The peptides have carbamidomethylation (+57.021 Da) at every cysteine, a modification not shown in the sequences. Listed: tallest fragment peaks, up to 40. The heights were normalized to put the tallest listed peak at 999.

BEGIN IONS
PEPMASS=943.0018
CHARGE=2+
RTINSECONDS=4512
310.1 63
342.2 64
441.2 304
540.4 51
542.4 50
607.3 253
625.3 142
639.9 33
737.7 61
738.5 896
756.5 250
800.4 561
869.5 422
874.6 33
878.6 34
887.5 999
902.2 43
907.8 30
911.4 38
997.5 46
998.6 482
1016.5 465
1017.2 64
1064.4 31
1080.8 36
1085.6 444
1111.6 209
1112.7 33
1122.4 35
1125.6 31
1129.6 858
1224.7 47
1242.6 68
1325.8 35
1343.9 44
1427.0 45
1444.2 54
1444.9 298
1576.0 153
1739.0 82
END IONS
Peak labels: 887.5 (y7); 738.5 (b7-H2O); 1129.6 (y9); 800.4 (y6); 998.6 (b9); 1016.5 (y8); 1085.6 (b10); 869.5 (b8); 441.2 (y3 or b4); 1444.9 (b13 or y12); 756.5 (b7); 1111.6 (y9-H2O); 1576.0 (b14); 625.3 (b6-H2O); 1739.0 (b15 or y15-NH3); 1242.6 (y10); 342.2 (b3); 310.1 (y2); 540.4 (y4); 542.4 (b5); 1224.7 (y10-H2O); 1343.9 (y11); 1325.8 (y11-H2O); 878.6 (y15^2+)
Candidate peptides:
1. [+27.9949]-TIVVTTILESPYVMYK | 80%
2. T[+27.9949]IVVTTILESPYVMYK | 5%
The fragments leave the site open.
Observed mass: 1883.989 Da

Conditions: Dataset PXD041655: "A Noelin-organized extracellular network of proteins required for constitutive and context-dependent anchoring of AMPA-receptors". Species listed for the study: Mus musculus and Rattus norvegicus. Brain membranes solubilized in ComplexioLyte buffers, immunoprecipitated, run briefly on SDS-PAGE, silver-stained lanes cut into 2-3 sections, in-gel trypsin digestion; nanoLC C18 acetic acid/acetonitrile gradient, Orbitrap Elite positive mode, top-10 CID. The sample: method: Orbitrap Elite, nanoLC-MS/MS, CID top-10, positive; genotype: wild type; treatment: affinity purification with anti-GluA1-4 antibody mix. Peptides were generated by digestion with trypsin. Note that fragmentation was by CID. Fragments were measured at unit resolution, so match them within 0.5 m/z.